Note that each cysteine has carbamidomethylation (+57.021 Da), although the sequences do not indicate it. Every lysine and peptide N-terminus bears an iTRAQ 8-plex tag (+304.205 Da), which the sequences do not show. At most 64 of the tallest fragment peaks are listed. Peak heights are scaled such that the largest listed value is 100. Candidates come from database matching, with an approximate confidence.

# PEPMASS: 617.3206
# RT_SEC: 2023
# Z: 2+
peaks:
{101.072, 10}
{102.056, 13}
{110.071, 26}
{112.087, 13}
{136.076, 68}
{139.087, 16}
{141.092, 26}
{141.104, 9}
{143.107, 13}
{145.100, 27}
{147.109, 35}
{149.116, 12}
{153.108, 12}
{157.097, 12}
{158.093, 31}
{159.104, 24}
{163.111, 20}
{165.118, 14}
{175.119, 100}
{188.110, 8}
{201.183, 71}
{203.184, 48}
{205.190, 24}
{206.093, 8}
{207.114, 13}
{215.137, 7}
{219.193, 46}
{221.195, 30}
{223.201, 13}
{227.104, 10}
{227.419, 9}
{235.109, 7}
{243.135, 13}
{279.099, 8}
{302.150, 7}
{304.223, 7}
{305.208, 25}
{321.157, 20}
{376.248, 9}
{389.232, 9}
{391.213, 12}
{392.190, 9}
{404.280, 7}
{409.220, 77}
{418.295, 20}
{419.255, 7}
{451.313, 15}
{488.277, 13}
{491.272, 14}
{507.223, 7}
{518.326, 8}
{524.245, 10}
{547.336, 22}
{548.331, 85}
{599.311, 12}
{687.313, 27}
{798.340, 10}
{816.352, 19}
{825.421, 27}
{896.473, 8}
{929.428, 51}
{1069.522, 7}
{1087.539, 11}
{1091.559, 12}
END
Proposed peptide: IEYDAYR
Certainty: leaning, 65%
Alternatives: LEYDAYR, doubtful, 30%
The sequence fits with Ile and with Leu.
Observed mass: 1232.627 Da
Peak assignments, assuming the first: E immonium 102.06 | R-NH3 immonium 112.09 | Y immonium 136.08 | y(1)-NH3 158.09 | y(1) 175.12 | y(2)-NH3 321.16 | y(3)-NH3 392.19 | y(3) 409.22 | b(1) 418.30 | y(4)-NH3 507.22 | y(4) 524.25 | b(2) 547.34 | y(5) 687.31 | y(6)-H2O 798.34 | y(6) 816.35 | b(4) 825.42 | b(5) 896.47

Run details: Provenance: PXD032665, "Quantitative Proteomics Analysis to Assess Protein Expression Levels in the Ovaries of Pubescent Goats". Sample from Capra hircus. The sample: strain: Anhui white goat; material: ovary; itraq mix: prepubertal and pubertal ovaries. Proteolysis was carried out with trypsin. The mass spectrometer used for acquisition was Q Exactive HF.